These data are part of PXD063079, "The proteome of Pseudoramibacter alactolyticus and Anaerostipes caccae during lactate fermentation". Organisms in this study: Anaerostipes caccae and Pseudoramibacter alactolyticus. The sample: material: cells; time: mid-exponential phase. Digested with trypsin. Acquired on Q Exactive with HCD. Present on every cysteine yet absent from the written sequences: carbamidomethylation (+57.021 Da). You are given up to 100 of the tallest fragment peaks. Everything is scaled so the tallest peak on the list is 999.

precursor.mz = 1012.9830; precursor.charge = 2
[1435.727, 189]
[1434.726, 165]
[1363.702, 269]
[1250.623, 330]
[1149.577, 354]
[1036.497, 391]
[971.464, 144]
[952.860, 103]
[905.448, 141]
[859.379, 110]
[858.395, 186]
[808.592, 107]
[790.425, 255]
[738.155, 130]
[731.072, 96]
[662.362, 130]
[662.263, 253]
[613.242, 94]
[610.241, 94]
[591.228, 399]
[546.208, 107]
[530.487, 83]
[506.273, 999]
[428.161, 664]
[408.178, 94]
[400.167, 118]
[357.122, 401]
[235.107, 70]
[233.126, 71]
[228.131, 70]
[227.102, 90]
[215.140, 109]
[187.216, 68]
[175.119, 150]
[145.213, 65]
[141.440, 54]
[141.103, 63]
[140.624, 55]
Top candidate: [-17.0265]-QMNAYALTLMDQGVPFSR
Conf.: near certain, 99%
Theoretical neutral mass: 2023.9496 Da; Precursor error: +0.9 ppm; Share of listed intensity explained: 80%; Bonds covered: 12 of 17; From protein: Acyl-CoA dehydrogenase, C-terminal domain protein (HMP0721_1528, E6MHP3); Species: Pseudoramibacter alactolyticus; Order not shown by the fragments: Q1-N3, G13-V14, P15-S17
Peak annotations: 175.119 y1, 506.273 y4, 662.362 y6, 790.425 y7, 905.448 y8, 1036.497 y9, 1149.577 y10, 1250.623 y11, 1363.702 y12, 1434.726 y13, 357.122 b3, 428.161 b4, 591.228 b5, 662.263 b6, 858.395 b8-18, 859.379 b8-17, 971.464 b9-18, 400.167 a4, 215.140 LT internal, 235.107 AY internal, 1435.727 y13 isotope